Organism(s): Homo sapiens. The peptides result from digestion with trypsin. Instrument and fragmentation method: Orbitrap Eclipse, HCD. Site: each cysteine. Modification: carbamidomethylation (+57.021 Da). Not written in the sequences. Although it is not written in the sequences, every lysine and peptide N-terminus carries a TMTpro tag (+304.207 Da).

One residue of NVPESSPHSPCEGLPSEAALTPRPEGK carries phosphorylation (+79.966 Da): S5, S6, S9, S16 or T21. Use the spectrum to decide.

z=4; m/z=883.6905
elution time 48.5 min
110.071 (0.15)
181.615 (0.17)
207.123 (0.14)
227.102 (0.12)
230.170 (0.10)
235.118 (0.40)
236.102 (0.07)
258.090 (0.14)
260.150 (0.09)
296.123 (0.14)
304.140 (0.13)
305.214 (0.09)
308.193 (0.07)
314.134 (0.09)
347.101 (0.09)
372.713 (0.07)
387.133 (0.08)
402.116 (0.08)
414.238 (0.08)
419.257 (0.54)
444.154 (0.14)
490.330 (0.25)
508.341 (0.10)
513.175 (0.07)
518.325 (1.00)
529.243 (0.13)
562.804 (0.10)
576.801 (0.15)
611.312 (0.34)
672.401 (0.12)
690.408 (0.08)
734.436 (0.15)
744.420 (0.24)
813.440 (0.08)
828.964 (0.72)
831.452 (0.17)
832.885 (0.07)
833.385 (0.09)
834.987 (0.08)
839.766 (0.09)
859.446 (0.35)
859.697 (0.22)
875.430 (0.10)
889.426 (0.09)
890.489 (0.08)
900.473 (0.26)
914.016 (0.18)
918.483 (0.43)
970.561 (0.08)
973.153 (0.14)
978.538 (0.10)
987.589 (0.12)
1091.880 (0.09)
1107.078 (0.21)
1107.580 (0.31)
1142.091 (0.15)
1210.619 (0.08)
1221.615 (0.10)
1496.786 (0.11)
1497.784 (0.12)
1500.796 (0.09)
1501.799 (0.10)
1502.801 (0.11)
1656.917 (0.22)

The site is S9: NVPESSPHS[+79.9663]PCEGLPSEAALTPRPEGK. Ion evidence (b8^2 at 576.801 and b6 at 918.483) fits S9, not S6. b8^2 at 576.801, b5 at 831.452 and b6 at 918.483 can be matched with the modification on S9, but not with it on S5. It is S9, and not S16, that fits y13^2 at 828.964, y18^2 at 1107.078 and y13 at 1656.917.

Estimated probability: 98%
Labelled peaks: y2 508.34; y4 734.44; y6 987.59; y10^2 672.40; y13 1656.92; y13^2 828.96; y15^2 914.02; y16^2 978.54; y18^2 1107.08; b1 419.26; b2 518.33; b4 744.42; b5 831.45; b6 918.48; b8^2 576.80; y6-NH3 970.56; b5-H2O 813.44; b6-H2O 900.47; b9-H3PO4 1221.62; b9-H3PO4^2 611.31; b13-H3PO4^2 832.89; b14-H3PO4^2 889.43; a2 490.33; a6 890.49; int PH-CO 207.12; int PE 227.10; int PH 235.12; int PC 258.09; int PES-H2O 296.12; int PES 314.13; int CEG 347.10; int PCE 387.13; int PHS[+79.9663] 402.12; int PCEG 444.15; immonium H 110.07; cleaved tag 305.21; b13-H3PO4^2 M+1 833.39; y18^2 M+1 1107.58